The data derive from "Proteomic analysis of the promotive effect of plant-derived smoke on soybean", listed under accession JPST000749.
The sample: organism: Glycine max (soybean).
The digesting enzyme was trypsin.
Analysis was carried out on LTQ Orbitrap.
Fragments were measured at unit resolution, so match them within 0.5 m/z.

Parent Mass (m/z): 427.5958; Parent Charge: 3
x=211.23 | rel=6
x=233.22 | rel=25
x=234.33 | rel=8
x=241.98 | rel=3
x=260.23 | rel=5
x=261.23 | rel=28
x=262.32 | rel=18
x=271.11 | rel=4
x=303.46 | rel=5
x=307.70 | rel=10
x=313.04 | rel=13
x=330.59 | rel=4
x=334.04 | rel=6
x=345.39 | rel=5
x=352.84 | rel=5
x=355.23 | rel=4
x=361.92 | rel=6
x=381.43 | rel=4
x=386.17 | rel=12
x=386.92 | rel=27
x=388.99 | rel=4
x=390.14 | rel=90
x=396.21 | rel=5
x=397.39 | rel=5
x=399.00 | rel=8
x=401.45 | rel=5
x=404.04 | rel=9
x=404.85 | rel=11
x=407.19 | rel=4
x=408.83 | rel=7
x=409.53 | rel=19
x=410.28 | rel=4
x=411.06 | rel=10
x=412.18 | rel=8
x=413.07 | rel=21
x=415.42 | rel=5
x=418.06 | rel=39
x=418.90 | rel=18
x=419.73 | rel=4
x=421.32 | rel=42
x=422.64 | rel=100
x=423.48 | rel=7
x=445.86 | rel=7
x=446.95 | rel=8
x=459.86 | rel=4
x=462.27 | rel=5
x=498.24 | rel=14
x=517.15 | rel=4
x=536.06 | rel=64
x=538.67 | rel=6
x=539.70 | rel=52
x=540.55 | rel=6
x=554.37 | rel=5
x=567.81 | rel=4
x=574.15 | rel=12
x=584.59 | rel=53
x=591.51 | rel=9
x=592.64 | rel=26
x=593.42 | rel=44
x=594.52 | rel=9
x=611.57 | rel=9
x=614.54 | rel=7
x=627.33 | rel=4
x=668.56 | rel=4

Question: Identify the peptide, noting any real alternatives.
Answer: LPFVPLPVDKR, high, 99%

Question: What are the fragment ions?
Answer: 390.14 (y10+++), 536.06 (y9++), 584.59 (y10++), 418.06 (y3+), 413.07 (y7++), 307.70 (y5++), 211.23 (b2+), 554.37 (b5+)

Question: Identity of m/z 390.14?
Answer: Ion: y10+++. m/z: 390.14. Corresponds to the last 10 residues (PFVPLPVDKR), charge 3+.

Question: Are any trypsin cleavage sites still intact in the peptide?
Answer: 1 (after K10).

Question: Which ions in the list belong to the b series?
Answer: b2 and b5.